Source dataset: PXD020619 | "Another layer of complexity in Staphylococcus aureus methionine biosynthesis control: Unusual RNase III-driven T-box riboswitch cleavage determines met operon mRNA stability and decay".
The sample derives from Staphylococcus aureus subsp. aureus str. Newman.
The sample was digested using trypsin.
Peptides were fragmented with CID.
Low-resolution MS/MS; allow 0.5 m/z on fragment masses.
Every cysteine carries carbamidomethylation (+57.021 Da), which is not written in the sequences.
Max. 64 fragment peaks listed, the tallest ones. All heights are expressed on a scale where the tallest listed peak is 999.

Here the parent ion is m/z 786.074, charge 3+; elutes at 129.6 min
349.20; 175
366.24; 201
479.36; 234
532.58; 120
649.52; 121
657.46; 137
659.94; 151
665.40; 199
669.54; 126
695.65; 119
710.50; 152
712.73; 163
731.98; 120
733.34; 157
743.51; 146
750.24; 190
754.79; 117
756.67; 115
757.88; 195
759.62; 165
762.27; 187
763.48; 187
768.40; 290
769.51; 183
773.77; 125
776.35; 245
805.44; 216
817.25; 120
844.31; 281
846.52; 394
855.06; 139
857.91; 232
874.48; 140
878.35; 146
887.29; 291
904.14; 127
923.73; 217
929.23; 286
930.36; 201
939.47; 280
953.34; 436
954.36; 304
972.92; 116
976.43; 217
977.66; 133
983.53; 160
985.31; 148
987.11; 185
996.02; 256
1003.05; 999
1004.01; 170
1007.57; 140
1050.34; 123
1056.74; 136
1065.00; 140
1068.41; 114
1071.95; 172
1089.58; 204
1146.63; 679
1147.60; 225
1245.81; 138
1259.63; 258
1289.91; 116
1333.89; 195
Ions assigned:
ion	m/z
y3 +PNK[Label:13C(6)15N(2)]	366.24
y4 +L	479.36
y5 +W	665.40
y7 +NV	878.35
y8 +E	1007.57
y13^2	776.35
y14^2 +Y	857.91
b8	805.44
b16^2	846.52
b17^2 +W	939.47
b18^2 +L	996.02
y3-17	349.20
Candidates:
* VAAADTIYPFTQAENVWLPNK[Label:13C(6)15N(2)] (0.90)
Mods: a heavy SILAC label on K21
Chemical formula: C103[13C]6H162N24[15N]2O32
Intensity explained: 21%
Residues the ladder does not order: V1-I7, P9-A13, N15-V16, P19-K21